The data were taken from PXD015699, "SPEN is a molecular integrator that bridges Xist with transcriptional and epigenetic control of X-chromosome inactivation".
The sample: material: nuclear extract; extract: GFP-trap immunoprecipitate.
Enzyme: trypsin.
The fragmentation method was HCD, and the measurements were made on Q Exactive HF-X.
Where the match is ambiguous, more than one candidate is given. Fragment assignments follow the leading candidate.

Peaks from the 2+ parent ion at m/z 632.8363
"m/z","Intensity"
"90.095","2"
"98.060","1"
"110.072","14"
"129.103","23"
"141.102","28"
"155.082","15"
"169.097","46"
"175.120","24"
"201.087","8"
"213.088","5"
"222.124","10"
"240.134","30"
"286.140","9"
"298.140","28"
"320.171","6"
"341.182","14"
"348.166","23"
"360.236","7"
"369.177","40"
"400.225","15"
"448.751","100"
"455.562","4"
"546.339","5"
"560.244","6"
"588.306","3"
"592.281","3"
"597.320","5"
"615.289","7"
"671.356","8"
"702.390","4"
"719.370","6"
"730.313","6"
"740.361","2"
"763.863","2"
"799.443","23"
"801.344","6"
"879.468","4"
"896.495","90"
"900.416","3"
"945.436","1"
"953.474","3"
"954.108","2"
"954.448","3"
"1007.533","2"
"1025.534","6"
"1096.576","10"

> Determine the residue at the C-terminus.
The residue is arginine (R).

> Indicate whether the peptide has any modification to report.
No reportable modification.

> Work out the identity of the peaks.
175.120 [y1 +R], 702.390 [y7], 799.443 [y8 +P], 400.225 [y8(2+)], 896.495 [y9 +P], 448.751 [y9(2+)], 1025.534 [y10 +E], 1096.576 [y11 +A], 597.320 [y12(2+) +P], 169.097 [b2 +AP], 240.134 [b3 +A], 369.177 [b4 +E], 879.468 [y9-NH3], 1007.533 [y10-H2O], 222.124 [b3-H2O], 141.102 [a2], 341.182 [a4], 201.087 [int. AE], 298.140 [int. PAE]

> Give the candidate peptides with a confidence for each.
APAEPPATNVAAR [99%]

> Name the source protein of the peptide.
Zinc finger protein 592 (Znf592, Q8BHZ4), residues 942 to 954 (not unique: other genes encoding it, 1).